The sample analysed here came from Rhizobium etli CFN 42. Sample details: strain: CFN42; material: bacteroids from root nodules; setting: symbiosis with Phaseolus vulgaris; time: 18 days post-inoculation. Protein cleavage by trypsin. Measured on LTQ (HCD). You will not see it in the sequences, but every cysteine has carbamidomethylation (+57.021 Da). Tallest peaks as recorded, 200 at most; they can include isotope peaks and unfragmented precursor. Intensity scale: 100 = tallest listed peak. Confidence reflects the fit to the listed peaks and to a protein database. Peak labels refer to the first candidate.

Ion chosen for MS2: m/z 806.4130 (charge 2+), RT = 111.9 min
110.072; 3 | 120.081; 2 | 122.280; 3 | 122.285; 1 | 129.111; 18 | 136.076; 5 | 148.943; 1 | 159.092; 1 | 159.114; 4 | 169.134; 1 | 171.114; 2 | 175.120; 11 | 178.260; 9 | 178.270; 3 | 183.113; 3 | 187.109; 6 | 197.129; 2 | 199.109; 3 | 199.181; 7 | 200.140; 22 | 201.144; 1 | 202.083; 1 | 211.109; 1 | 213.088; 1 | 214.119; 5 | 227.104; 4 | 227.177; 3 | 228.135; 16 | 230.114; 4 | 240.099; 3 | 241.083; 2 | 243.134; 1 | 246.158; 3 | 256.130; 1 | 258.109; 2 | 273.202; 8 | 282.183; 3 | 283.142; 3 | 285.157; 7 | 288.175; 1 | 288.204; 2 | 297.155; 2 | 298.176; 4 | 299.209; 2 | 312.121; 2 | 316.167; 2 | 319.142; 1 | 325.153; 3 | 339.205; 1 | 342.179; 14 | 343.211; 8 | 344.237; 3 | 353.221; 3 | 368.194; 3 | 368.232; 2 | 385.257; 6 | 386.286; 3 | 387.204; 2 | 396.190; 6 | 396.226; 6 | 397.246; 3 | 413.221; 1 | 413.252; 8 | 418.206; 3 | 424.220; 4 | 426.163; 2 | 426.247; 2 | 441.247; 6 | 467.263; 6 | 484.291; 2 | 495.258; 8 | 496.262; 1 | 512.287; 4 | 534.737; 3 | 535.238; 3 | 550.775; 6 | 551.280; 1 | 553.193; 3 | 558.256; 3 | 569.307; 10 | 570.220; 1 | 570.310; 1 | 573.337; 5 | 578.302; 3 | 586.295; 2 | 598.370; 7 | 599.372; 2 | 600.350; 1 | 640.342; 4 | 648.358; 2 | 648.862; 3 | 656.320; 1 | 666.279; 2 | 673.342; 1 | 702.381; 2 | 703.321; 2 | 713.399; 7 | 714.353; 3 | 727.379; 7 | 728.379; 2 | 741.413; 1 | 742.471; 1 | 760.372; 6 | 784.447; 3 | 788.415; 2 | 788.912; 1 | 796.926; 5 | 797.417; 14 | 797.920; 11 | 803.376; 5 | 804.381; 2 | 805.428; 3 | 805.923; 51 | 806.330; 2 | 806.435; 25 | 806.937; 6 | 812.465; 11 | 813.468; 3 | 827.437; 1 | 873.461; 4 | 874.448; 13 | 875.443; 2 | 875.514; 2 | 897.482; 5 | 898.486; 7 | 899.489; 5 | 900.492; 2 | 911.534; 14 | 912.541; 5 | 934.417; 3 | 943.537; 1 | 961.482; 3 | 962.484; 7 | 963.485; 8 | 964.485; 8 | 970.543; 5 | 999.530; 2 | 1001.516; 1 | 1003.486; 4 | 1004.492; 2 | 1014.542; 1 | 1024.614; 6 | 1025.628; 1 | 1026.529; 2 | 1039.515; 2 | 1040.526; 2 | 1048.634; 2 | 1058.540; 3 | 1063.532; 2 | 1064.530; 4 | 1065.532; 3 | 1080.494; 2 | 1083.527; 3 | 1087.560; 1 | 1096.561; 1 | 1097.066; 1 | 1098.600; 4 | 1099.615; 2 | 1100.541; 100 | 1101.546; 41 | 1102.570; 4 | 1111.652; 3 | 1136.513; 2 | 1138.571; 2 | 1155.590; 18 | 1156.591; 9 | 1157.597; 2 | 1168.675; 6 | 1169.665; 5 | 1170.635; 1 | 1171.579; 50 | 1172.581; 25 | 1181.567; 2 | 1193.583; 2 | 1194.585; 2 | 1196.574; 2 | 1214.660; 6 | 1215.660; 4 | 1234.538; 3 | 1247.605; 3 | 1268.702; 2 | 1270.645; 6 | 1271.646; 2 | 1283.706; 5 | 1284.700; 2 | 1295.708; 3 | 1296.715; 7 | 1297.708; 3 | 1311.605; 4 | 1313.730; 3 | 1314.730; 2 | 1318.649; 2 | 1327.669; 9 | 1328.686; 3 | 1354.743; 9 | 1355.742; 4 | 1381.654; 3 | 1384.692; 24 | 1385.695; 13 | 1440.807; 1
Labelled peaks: [(120.081, "Imm-F"), (171.114, "LG internal"), (175.120, "y1"), (199.109, "PE-CO internal"), (200.140, "a2"), (201.144, "a2 M+1"), (211.109, "b2-NH3"), (214.119, "GGV internal"), (227.104, "PE internal"), (228.135, "b2"), (246.158, "y2"), (256.130, "SAP internal"), (285.157, "b3"), (325.153, "b4-NH3"), (342.179, "b4"), (343.211, "y3"), (413.252, "a5"), (424.220, "b5-NH3"), (441.247, "b5"), (484.291, "a6"), (495.258, "b6-NH3"), (496.262, "b6-NH3 M+1"), (512.287, "b6"), (550.775, "y10 2+"), (551.280, "y10 2+ M+1"), (569.307, "y5"), (570.310, "y5 M+1"), (586.295, "y11 2+"), (640.342, "y6"), (727.379, "y7"), (728.379, "y7 M+1"), (874.448, "y8"), (1003.486, "y9"), (1004.492, "y9 M+1"), (1100.541, "y10"), (1101.546, "y10 M+1"), (1171.579, "y11"), (1172.581, "y11 M+1"), (1270.645, "y12"), (1271.646, "y12 M+1"), (1327.669, "y13"), (1384.692, "y14"), (1385.695, "y14 M+1")]
Matches: {"NLGGVAPEFSAPEPAR": "99%"}
Precursor mass error: +3.8 ppm | Bonds covered: 13 of 15 | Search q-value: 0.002 | Observed mass: 1610.811 Da | Specificity: one end was not made by the enzyme | Residues whose order the peaks leave open: N1-L2, P12-E13